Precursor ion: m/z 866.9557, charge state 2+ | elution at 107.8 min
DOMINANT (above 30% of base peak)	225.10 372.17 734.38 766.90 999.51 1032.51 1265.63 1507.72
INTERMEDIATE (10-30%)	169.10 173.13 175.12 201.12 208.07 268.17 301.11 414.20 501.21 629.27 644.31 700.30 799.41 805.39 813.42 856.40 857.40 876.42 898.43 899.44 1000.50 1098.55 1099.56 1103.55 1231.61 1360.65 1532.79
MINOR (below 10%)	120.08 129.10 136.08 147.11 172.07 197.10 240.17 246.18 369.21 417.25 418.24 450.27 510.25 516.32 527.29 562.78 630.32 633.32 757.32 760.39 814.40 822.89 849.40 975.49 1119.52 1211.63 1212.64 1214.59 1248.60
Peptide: TVPAVPYRDPNNYVK - 99%
Molecular formula: C79H121N21O23; Bond coverage: 6 of 14; Order not fixed by the main ion series: T1-V2, P3-A4, P6-D9, P10-Y13
What each peak is:
- y1-H2O, 129.10
- Y immonium, 136.08
- y1, 147.11
- a2, 173.13
- b2, 201.12
- y2, 246.18
- int. VPA, 268.17
- b4, 369.21
- b5-H2O, 450.27
- y10 2+, 633.32
- y6, 734.38
- y13 2+, 766.90
- y10-NH3, 1248.60
- y10, 1265.63
- y13, 1532.79

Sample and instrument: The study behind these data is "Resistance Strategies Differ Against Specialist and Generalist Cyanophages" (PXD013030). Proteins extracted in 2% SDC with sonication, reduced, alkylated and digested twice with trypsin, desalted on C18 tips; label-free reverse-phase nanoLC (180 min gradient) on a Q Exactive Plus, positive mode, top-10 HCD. The sample: organism: Synechococcus; treatment: cyanophage infection. The proteins were cleaved with trypsin. Precursor fragmentation: HCD.